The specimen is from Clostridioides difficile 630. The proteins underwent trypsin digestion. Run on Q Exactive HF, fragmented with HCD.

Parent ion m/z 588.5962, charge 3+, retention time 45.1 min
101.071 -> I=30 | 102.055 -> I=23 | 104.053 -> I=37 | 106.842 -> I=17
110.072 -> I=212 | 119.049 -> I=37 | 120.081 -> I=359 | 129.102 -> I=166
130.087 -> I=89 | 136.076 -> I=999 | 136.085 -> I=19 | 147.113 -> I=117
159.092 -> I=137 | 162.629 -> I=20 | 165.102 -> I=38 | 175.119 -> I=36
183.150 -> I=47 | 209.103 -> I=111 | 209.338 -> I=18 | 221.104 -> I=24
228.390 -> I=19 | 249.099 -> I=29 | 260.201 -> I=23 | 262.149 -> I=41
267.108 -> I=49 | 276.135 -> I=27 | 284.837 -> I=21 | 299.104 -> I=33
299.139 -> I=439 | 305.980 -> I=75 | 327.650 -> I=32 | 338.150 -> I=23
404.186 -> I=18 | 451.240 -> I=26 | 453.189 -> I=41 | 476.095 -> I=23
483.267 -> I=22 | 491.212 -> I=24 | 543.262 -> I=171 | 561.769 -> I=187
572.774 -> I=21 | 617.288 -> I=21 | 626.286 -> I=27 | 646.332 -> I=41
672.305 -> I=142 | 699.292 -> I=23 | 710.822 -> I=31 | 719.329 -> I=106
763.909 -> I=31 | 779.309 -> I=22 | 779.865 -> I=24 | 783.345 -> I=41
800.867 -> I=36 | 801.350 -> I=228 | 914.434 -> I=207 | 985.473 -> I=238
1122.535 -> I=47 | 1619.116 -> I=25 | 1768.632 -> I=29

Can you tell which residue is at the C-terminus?
Residue: arginine (R).

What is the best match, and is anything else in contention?
YYWEHALEEGSHSR
Estimated confidence: 99%

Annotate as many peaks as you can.
ion	m/z
immonium E	102.055
immonium H	110.072
immonium Y	136.076
immonium W	159.092
y1	175.119
int HA	209.103
int EH-H2O	249.099
y2	262.149
int EH	267.108
a2	299.139
y6-H2O^2+	327.650
int WEH	453.189
y5	543.262
y10^2+	561.769
y11-H2O^2+	617.288
y11^2+	626.286
y6	672.305
y12-NH3^2+	710.822
y12^2+	719.329
b5	779.309
y7-H2O	783.345
y13^2+	800.867
y7	801.350
y8	914.434
y9	985.473
y10	1122.535

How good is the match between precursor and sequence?
Error in ppm: -1.8 (calculated m/z 588.5973).

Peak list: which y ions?
y1, y2, y5, y6, y7, y8, y9, y10, y11, y12 and y13.

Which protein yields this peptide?
2-isopropylmalate synthase (leuA, Q18AI7), residues 508 to 521.